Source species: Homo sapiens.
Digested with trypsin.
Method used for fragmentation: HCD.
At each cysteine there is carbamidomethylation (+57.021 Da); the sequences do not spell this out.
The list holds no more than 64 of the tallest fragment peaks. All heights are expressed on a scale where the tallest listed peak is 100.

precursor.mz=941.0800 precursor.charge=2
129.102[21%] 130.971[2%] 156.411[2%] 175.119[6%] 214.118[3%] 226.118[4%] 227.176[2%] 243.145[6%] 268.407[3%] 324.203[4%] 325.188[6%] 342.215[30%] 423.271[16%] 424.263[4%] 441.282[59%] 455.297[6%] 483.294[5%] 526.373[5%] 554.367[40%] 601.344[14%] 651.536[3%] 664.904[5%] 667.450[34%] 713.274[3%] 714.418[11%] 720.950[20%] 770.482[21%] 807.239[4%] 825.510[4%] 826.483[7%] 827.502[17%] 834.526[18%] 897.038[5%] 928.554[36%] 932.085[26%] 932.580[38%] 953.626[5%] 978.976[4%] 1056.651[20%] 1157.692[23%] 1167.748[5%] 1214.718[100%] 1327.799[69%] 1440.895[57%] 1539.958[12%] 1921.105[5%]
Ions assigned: 175.119: y1, 601.344: y6, 714.418: y7, 827.502: y8, 928.554: y9, 1056.651: y10, 1157.692: y11, 1214.718: y12, 1327.799: y13, 1440.895: y14, 720.950: y14^2+, 1539.958: y15, 770.482: y15^2+, 834.526: y16^2+, 214.118: b2, 342.215: b3, 441.282: b4, 554.367: b5, 667.450: b6, 825.510: b8, 953.626: b9, 1167.748: b11, 324.203: b3-H2O, 325.188: b3-NH3, 423.271: b4-H2O, 424.263: b4-NH3, 526.373: a5, 932.085: p-H2O^2+, 932.580: p-NH3^2+, 227.176: II internal, 243.145: NK internal, 455.297: NKVI internal
Match: VNKVIIGTKTILANGALR
Probability correct: 0.90
Modifications: none | Monoisotopic mass: 1880.1571 Da | Precursor error: -6.2 ppm | Intensity explained: 91% | Bonds covered: 12 of 17 | Species: Homo sapiens | Measured neutral mass: 1880.145 Da | Order not fixed by the main ion series: V1-N2, A13-L17